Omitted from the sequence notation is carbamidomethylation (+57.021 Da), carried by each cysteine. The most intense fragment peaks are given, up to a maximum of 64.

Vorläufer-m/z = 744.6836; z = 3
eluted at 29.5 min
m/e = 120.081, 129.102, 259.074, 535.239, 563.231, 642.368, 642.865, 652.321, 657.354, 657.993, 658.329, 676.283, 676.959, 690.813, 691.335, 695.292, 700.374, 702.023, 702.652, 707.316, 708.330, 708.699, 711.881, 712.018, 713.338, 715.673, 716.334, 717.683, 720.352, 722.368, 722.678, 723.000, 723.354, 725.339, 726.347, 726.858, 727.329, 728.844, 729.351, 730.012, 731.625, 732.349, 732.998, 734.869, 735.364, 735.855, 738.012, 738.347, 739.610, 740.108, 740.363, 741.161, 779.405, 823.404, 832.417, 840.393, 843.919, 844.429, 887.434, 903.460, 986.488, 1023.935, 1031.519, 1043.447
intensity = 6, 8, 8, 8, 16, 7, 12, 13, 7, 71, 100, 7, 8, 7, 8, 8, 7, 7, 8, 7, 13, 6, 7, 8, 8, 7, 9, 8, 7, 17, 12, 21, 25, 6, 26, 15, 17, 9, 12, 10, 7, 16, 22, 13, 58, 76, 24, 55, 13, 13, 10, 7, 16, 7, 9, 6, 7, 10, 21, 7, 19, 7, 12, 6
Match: EMPTSENCPSFALHQKISR
Certainty: 0.90
Bond coverage: 6 of 18 | Neutral mass: 2231.029 Da
Peak annotations:
658.329	y17^3 13C
657.993	y17^3
887.434	y15^2
986.488	y17^2
722.368	y12^2
779.405	y13^2
642.368	y11^2
843.919	y14^2
120.081	F immonium

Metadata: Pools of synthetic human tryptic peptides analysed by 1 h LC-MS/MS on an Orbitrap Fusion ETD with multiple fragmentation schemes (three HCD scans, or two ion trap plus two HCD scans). Conditions of this sample: run type: standard. Fragmentation | HCD. The sample consists of synthetic peptides.